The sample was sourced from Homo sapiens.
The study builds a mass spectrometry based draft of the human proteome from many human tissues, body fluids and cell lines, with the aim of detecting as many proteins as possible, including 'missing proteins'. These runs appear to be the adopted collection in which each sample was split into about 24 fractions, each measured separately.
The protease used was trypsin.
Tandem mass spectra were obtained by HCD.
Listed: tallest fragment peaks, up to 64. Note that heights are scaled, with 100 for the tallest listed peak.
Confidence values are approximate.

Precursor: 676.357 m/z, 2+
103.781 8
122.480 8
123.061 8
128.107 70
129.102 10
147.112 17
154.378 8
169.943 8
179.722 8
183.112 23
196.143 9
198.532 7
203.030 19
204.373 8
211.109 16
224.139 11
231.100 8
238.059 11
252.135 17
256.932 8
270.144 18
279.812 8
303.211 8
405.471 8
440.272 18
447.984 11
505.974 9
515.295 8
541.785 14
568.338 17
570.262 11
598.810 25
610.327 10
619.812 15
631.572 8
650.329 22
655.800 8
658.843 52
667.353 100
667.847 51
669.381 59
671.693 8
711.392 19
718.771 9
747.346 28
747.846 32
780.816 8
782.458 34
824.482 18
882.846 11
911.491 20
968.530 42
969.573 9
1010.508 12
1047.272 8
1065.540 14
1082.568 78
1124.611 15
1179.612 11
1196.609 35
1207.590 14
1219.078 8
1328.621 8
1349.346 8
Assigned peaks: p-18^2 = 667.353; y9 = 1082.568; a1 = 128.107; y5 = 669.381; p-17^2 = 667.847; y8 = 968.530; y10 = 1196.609; y6 = 782.458; y10^2 = 598.810; y7 = 911.491; b2 = 270.144; y3 = 440.272; b2-18 = 252.135; y1 = 147.112; y4 = 568.338; y9-17 = 1065.540; y9^2 = 541.785; b5 = 570.262; y1-18 = 129.102; y2 = 303.211
Proposed peptide: [Acetyl]-LNNGEITQHRK, 99%
Modifications: acetylation on the N-terminus | Explained intensity: 54% | Source protein: C4b-binding protein alpha chain (C4BPA, P04003)